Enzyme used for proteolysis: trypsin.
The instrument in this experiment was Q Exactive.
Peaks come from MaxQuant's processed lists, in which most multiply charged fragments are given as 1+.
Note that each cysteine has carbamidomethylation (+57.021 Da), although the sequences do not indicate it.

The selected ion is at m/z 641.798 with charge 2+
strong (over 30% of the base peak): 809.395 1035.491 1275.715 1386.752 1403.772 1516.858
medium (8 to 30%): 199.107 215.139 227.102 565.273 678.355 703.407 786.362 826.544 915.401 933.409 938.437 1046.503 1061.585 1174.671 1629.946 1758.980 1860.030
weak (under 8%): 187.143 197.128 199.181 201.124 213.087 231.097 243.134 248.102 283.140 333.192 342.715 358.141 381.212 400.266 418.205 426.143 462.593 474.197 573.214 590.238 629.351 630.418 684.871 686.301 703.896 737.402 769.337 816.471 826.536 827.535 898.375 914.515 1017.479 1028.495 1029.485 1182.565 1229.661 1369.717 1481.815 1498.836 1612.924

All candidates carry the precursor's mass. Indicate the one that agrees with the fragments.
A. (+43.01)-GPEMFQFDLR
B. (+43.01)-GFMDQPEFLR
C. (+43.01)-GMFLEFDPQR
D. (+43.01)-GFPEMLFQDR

Answer: D, (+43.01)-GFPEMLFQDR. Tally of matched b and y ions: 2 for A, 3 for B, 1 for C and 9 for D.

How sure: 85%
What each peak is: {"248.10": "b2", "358.14": "int. PEM", "418.21": "y3", "474.20": "b4", "565.27": "y4", "678.36": "y5", "809.40": "y6", "938.44": "y7", "1017.48": "y8-H2O", "1035.49": "y8", "1182.57": "y9"}